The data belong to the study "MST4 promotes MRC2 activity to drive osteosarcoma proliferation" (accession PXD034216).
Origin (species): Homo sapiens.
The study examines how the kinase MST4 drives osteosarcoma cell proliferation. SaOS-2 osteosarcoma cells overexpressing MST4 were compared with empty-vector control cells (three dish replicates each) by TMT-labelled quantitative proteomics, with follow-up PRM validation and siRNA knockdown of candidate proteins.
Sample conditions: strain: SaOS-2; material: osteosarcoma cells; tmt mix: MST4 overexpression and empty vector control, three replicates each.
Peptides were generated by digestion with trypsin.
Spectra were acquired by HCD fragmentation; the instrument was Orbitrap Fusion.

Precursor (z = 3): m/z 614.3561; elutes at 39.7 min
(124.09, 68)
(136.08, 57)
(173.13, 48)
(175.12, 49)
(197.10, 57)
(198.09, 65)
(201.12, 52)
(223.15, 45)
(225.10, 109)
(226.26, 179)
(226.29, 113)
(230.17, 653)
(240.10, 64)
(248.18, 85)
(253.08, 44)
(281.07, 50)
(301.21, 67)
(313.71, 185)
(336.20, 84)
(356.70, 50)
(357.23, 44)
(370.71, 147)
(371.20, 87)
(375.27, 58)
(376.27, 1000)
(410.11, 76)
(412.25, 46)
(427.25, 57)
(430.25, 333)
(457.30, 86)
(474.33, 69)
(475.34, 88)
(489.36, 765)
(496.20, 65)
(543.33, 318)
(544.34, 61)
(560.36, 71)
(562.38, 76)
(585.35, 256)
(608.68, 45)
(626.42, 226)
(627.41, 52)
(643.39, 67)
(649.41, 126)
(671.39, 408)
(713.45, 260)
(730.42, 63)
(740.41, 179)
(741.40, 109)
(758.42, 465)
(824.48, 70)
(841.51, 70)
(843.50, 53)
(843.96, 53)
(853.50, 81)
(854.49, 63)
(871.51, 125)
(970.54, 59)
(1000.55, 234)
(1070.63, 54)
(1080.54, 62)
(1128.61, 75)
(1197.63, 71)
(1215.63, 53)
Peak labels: 376.27 -> y(1); 489.36 -> y(2); 626.42 -> y(3); 313.71 -> y(3)++; 713.45 -> y(4); 357.23 -> y(4)++; 841.51 -> y(5); 970.54 -> y(6); 301.21 -> b(1); 430.25 -> b(2); 543.33 -> b(3); 671.39 -> b(4); 758.42 -> b(5); 871.51 -> b(6); 1000.55 -> b(7); 1128.61 -> b(8); 1215.63 -> b(9); 824.48 -> y(5)-NH3; 412.25 -> y(5)-H2O++; 740.41 -> b(5)-H2O; 741.40 -> b(5)-NH3; 853.50 -> b(6)-H2O; 854.49 -> b(6)-NH3; 1197.63 -> b(9)-H2O; 643.39 -> a(4); 730.42 -> a(5); 608.68 -> p-NH3+++; 173.13 -> int SL-CO; 197.10 -> int SH-CO; 201.12 -> int SL; 225.10 -> int SH; 230.17 -> whole tag
Candidate: [TMT6plex]-AELQSLEQSHLK[TMT6plex] [99%]
Modified residues: a TMT 6/10/11-plex tag on the N-terminus and a TMT 6/10/11-plex tag on K12; Chemical formula: C75[13C]8H139N19[15N]2O25; Monoisotopic mass: 1840.0460 Da; Mass error: +0.3 ppm; Protein match: RB1-inducible coiled-coil protein 1 (RB1CC1, Q8TDY2); Protein's organism: Homo sapiens; Observed mass: 1840.046 Da; Order not shown by the fragments: none